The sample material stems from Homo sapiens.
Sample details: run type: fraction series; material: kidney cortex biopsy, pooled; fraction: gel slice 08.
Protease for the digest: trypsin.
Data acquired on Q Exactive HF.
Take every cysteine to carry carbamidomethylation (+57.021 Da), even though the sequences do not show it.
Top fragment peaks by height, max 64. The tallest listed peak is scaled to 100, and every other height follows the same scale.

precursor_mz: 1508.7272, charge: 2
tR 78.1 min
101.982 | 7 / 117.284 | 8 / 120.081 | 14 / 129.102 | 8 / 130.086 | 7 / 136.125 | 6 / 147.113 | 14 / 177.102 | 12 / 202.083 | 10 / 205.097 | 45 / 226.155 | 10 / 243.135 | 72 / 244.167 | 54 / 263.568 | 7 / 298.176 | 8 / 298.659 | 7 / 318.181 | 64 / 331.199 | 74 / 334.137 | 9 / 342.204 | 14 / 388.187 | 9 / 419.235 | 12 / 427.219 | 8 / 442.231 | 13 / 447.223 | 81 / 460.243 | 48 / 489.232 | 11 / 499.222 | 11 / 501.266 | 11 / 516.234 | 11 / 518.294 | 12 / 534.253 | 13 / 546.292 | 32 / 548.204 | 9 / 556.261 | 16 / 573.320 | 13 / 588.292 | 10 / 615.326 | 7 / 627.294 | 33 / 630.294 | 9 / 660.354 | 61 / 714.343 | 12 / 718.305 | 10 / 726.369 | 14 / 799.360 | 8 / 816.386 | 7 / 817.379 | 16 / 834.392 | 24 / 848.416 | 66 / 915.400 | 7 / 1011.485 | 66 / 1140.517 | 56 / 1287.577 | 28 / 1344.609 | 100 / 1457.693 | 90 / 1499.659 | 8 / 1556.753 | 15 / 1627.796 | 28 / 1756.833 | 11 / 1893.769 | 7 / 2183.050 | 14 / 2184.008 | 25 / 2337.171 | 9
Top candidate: GFLEVSNSPLSEEAVLGFEYGMSIESPK
P(correct): 99%
Bonds covered: 20 of 27 | Precursor neutral mass: 3015.440 Da
Interpreted peaks: y12 = 1344.609, y13 = 1457.693, b4 = 447.223, y3 = 331.199, int. LE = 243.135, y9 = 1011.485, y8 = 848.416, b3 = 318.181, y6 = 660.354, y10 = 1140.517, y2 = 244.167, y4 = 460.243, b2 = 205.097, int. PLSEEA = 627.294, b5 = 546.292, y15 = 1627.796, y11 = 1287.577, b8 = 834.392, b8-NH3 = 817.379, int. PLSEE = 556.261, y14 = 1556.753, y20 = 2183.050, imm. F = 120.081, int. LEV = 342.204, y1 = 147.113, y4-H2O = 442.231, y5 = 573.320, a5 = 518.294, a2 = 177.102, y16 = 1756.833, y2-H2O = 226.155, int. SN = 202.083, int. GFE = 334.137, int. PLSE = 427.219, int. SPL = 298.176, y1-H2O = 129.102, b8-H2O = 816.386, y1-NH3 = 130.086